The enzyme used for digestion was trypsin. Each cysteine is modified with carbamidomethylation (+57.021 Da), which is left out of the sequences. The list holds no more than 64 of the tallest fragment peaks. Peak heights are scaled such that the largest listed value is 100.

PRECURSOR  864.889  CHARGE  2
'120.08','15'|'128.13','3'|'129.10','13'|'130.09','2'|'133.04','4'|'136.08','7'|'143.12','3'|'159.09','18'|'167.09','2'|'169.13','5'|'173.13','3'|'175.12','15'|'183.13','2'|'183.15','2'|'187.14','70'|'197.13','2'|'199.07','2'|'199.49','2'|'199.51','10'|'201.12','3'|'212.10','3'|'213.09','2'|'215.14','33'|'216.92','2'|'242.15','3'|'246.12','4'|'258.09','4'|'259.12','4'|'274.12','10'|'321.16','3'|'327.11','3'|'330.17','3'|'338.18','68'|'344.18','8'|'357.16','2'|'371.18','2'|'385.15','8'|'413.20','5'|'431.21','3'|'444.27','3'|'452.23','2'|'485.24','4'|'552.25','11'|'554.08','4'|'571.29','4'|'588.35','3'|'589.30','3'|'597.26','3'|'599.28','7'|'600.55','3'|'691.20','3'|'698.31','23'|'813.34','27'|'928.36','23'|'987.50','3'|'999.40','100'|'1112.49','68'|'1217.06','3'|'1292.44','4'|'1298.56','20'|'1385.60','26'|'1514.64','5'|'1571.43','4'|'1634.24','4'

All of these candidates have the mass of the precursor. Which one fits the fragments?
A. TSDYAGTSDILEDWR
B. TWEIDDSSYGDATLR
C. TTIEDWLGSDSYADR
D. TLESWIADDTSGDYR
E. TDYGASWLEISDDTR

Select D (TLESWIADDTSGDYR). For the b and y ions, the match counts are 1 for A, 2 for B, 2 for C, 14 for D and 1 for E.

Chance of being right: 0.99
Marked peaks:
y9	999.40
a2	187.14
y2	338.18
y10	1112.49
b2	215.14
y7	813.34
y12	1385.60
y8	928.36
y6	698.31
y11	1298.56
imm W	159.09
y1	175.12
SW internal	274.12
b3	344.18
imm Y	136.08
b5-H2O	599.28
b4-H2O	413.20
y13	1514.64
SW-CO internal	246.12
y5	597.26
b4	431.21
LES internal	330.17
y2-NH3	321.16
b2-H2O	197.13